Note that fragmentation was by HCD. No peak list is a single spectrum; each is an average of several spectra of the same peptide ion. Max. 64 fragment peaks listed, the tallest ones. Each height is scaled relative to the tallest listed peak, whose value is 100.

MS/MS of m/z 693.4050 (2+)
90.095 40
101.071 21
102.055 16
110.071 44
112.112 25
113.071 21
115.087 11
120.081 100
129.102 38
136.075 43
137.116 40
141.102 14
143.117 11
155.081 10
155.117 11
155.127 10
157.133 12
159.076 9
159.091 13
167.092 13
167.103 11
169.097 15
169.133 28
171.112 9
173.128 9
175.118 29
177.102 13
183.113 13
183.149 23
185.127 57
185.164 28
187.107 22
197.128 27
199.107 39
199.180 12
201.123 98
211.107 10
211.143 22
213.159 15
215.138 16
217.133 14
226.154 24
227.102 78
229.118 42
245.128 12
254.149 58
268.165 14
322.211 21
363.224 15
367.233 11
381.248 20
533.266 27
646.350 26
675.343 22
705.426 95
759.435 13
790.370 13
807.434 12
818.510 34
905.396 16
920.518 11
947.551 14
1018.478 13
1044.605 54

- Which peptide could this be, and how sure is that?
  DLLPELPVQPVR(+10.01)
Confidence: 99%

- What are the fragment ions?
  y1 185.127, y3 381.248, y6 705.426, y7 818.510, y8 947.551, y9 1044.605, b2 229.118, b2-H2O 211.107, a2 201.123, immonium Q 101.071, immonium E 102.055